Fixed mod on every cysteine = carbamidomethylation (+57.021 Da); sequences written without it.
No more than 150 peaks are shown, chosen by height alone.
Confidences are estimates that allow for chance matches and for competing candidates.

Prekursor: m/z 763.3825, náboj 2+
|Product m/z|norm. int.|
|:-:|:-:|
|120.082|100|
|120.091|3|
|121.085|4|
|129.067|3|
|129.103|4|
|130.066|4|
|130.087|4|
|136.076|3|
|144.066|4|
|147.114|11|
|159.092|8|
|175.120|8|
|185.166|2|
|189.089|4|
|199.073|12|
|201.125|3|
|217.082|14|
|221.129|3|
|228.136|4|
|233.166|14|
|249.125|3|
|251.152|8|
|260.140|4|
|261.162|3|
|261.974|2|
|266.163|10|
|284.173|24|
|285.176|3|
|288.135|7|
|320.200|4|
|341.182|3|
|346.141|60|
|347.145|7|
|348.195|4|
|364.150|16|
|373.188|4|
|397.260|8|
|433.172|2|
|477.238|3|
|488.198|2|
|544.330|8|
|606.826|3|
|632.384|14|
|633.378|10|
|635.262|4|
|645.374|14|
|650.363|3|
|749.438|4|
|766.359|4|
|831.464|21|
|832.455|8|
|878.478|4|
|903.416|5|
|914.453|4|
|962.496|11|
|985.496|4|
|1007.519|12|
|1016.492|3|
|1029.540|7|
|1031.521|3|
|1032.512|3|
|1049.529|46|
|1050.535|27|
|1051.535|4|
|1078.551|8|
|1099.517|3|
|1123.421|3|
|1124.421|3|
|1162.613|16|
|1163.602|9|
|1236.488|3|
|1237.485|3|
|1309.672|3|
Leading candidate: DTFISMWTFLHK (almost certain, 99%)
Calculated monoisotopic mass: 1524.7435 Da | Precursor mass error: +4.5 ppm | Intensity explained: 74% | Neutral mass: 1524.750 Da | Residues the ladder does not order: D1-T2
Assignments: imm(F) at 120.082, imm(F) isotope at 121.085, y1-H2O+ at 129.103, y1-NH3+ at 130.087, y1+ at 147.114, imm(W) at 159.092, a2+ at 189.089, b2-H2O+ at 199.073, internal-IS at 201.125, b2+ at 217.082, internal-TF-CO at 221.129, internal-FI-CO at 233.166, internal-TF at 249.125, internal-LH at 251.152, internal-WT-CO at 260.140, internal-FI at 261.162, y2-H2O+ at 266.163, y2+ at 284.173, y2+ isotope at 285.176, internal-WT at 288.135, b3-H2O+ at 346.141, b3-H2O+ isotope at 347.145, internal-FIS at 348.195, b3+ at 364.150, y3+ at 397.260, b4+ at 477.238, y4+ at 544.330, y5+ at 645.374, y6+ at 831.464, y7+ at 962.496, y8-H2O+ at 1031.521, y8+ at 1049.529, y8+ isotope at 1050.535, y8+ 2nd isotope at 1051.535, y9+ at 1162.613, y10+ at 1309.672

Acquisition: The sample was taken from Arabidopsis thaliana. Sample details: strain: Col-0; genotype: wild type; material: seedlings (cotyledons); treatment: lincomycin; time: 6 days after sowing; extract: soluble protein fraction. Cleavage enzyme: trypsin. Spectra from Q Exactive.